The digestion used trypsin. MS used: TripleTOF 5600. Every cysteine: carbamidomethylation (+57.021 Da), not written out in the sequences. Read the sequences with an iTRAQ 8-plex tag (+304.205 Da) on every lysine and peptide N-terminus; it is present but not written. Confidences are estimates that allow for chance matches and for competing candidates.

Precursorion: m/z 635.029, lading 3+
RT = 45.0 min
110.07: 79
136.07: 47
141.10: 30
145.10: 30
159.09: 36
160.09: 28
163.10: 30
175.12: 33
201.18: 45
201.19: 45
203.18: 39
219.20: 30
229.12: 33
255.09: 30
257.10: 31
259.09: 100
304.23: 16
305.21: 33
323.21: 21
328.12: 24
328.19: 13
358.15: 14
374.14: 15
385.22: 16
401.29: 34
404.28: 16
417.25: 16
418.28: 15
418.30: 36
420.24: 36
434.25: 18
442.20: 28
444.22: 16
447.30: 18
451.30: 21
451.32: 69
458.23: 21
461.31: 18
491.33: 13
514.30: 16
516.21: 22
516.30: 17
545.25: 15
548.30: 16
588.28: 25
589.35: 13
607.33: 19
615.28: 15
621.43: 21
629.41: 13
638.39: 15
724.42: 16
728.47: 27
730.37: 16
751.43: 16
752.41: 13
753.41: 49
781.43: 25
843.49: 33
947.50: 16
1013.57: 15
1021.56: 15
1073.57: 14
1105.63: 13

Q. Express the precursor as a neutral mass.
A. Neutral mass: 1902.065 Da; formula: (m/z − 1.00728) × 3.

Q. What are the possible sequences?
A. LYGDHGLDVIDILR (confidence 99%)

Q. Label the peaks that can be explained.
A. y_1+ at 175.12, whole tag at 305.21, y_3+ at 401.29, b_1+ at 418.30, y_4+ at 516.30, y_5+ at 629.41, b_3+ at 638.39, y_6+ at 728.47, b_4+ at 753.41, y_7+ at 843.49, b_6+ at 947.50

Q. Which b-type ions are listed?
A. b1, b3, b4 and b6.

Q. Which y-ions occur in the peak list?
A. y1, y3, y4, y5, y6 and y7.

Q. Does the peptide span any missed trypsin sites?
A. The peptide contains none.